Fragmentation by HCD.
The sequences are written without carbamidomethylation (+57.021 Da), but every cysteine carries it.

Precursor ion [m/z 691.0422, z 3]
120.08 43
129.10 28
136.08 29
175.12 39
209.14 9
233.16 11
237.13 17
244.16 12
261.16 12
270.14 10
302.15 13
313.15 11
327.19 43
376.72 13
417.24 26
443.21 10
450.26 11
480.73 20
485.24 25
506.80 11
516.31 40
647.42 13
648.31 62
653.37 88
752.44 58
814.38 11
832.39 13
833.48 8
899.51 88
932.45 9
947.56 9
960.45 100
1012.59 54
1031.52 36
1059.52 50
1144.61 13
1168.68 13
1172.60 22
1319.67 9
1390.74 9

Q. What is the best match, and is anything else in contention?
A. DRNVYPSAGVLFVHVLER
Estimated probability: 99%

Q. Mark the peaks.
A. 175.12 = y1 | 417.24 = y3 | 516.31 = y4 | 653.37 = y5 | 327.19 = y5++ | 752.44 = y6 | 376.72 = y6++ | 899.51 = y7 | 450.26 = y7++ | 1012.59 = y8 | 506.80 = y8++ | 1168.68 = y10 | 485.24 = b4 | 648.31 = b5 | 832.39 = b7 | 960.45 = b9 | 480.73 = b9++ | 1059.52 = b10 | 1172.60 = b11 | 1319.67 = b12 | 814.38 = b7-H2O | 443.21 = b8-H2O++ | 932.45 = a9 | 1031.52 = a10 | 1144.61 = a11 | 209.14 = internal VH-CO | 233.16 = internal LF-CO | 237.13 = internal VH | 261.16 = internal LF | 313.15 = internal PSAG | 120.08 = imm. F | 136.08 = imm. Y

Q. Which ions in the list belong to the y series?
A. y1, y3, y4, y5, y6, y7, y8 and y10.